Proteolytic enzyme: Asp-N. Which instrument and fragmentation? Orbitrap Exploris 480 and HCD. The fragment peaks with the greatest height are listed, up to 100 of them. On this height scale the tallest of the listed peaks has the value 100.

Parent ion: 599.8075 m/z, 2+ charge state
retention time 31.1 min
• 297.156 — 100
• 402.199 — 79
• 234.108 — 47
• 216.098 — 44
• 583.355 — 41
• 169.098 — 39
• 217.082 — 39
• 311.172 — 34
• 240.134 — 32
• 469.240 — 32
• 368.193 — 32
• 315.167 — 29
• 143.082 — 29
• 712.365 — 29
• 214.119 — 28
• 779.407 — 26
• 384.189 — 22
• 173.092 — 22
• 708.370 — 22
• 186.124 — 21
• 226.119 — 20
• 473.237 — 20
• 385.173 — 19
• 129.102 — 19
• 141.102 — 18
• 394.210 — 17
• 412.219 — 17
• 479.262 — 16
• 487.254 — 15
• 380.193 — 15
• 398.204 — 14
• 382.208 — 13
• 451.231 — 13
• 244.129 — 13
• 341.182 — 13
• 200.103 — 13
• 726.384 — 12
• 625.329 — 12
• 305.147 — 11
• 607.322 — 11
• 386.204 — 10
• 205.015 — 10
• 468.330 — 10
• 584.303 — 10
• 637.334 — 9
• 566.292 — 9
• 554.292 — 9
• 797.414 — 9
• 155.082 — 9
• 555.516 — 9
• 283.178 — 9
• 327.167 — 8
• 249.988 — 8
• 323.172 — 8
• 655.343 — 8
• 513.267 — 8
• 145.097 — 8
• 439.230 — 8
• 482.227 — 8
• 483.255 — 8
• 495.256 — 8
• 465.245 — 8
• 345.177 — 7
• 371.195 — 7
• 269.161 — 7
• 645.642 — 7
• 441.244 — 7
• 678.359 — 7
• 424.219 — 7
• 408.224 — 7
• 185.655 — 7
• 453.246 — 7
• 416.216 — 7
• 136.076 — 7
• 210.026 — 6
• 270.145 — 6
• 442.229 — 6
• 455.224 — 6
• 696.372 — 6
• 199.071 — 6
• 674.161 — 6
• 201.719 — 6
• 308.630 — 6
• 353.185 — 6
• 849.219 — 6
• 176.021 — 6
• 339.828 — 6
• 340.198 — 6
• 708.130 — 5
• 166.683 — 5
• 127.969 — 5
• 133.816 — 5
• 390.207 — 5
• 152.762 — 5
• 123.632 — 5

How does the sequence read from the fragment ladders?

Precursor neutral mass is 1197.600 Da (m/z 599.8075, charge state 2+).

Here is the y series, read from the C-terminus and starting from water plus a proton (19.018):
y2 234.108: +215.090 = a gap (could be N + T, or Q + S, in either order)
y3 305.147: +71.039 = A
y4 402.199: +97.052 = P
y5 473.237: +71.038 = A
y? 712.365: +239.128 = an unresolved gap
Delta mass, final y ion to intact peptide (MH+): 486.24 = an unresolved gap

Series: b; read from: N-terminus; start: a proton (1.007):
b2 143.082: +142.075 = a gap consistent with A + A
b3 214.119: +71.037 = A
b4 315.167: +101.048 = T
b5 386.204: +71.037 = A
b6 487.254: +101.050 = T
b7 584.303: +97.049 = P
b8 655.343: +71.040 = A
b9 726.384: +71.041 = A
b10 797.414: +71.030 = A

Putting the steps together: [142.075]ATATPAAAPA[215.090]. This is not a full sequence.

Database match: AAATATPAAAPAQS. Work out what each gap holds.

Gap 142.075 -> AA (142.074)
Gap 215.090 -> QS (215.091)
Its calculated mass is 1197.599 Da, and the precursor gives 1197.600.

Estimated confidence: 0.99
Ions assigned: internal PA-CO at 141.102, b2 at 143.082, internal AT-CO at 145.097, internal AT-H2O at 155.082, internal PA at 169.098, internal AT at 173.092, a3 at 186.124, internal AQ at 200.103, b3 at 214.119, y2-H2O at 216.098, y2-NH3 at 217.082, internal AAT-H2O at 226.119, y2 at 234.108, internal PAA at 240.134, internal AAT at 244.129, internal ATP at 270.145, b4-H2O at 297.156, y3 at 305.147, internal PAAA at 311.172, b4 at 315.167, internal ATPA at 341.182, internal ATAT at 345.177, b5-H2O at 368.193, internal TATP at 371.195, y4-H2O at 384.189, y4-NH3 at 385.173, b5 at 386.204, y4 at 402.199, internal PAAAP at 408.224, y5-H2O at 455.224, b6-H2O at 469.240, y5 at 473.237, internal PAAAPA at 479.262, b6 at 487.254, b7-H2O at 566.292, b7 at 584.303, b8-H2O at 637.334, b8 at 655.343, b9-H2O at 708.370, y8 at 712.365, b9 at 726.384, b10-H2O at 779.407, b10 at 797.414